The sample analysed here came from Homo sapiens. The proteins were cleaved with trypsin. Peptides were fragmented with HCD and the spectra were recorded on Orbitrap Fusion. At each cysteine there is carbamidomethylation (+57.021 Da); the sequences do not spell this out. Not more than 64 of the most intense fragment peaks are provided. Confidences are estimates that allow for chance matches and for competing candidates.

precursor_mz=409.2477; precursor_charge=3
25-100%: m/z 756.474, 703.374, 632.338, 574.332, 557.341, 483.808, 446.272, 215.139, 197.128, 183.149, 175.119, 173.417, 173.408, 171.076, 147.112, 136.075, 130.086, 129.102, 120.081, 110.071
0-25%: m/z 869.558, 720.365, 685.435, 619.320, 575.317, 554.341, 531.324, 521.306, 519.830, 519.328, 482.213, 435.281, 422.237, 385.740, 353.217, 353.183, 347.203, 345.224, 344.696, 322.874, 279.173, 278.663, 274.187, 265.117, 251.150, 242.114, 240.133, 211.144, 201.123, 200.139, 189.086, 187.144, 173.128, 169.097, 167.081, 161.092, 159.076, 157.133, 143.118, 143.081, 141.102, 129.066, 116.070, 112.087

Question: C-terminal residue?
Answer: R = arginine.

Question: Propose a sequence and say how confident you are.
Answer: STAPIAKPLATR (high, 99%)

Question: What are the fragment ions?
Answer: 112.087 imm. R-17, 161.092 a2, 171.076 b2-18, 175.119 y1, 189.086 b2, 242.114 b3-18, 279.173 y5^2, 322.874 y9^3, 347.203 y3, 353.217 int(APIA), 435.281 y8^2, 483.808 y9^2, 519.328 y10^2, 519.830 y10^2 M+1, 557.341 y5, 685.435 y6, 756.474 y7, 869.558 y8